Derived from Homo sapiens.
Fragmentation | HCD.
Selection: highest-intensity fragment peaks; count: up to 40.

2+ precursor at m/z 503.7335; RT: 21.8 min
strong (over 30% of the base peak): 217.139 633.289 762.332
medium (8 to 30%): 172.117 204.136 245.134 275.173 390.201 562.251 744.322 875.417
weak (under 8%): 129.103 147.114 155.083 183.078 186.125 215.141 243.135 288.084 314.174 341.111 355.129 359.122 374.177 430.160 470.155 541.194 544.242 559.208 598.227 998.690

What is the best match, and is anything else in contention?
1. MLEAGDDAGK - 0.99

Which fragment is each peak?
y(1)-H2O = 129.10; y(1) = 147.11; y(2)-H2O = 186.13; y(2) = 204.14; int(LE-CO) = 215.14; a(2) = 217.14; int(LE) = 243.14; b(2) = 245.13; y(3) = 275.17; int(GDD) = 288.08; int(LEA) = 314.17; int(AGDD) = 359.12; b(3) = 374.18; y(4) = 390.20; y(6)-H2O = 544.24; y(6) = 562.25; y(7) = 633.29; y(8)-H2O = 744.32; y(8) = 762.33; y(9) = 875.42

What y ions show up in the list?
y1, y2, y3, y4, y6, y7, y8 and y9.

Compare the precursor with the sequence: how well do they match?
+8.7 ppm, based on a calculated m/z of 503.7291.

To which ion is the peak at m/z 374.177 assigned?
The ion b(3) accounts for m/z 374.177: the first 3 residues (MLE), charge 1+.

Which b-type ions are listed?
b2 and b3.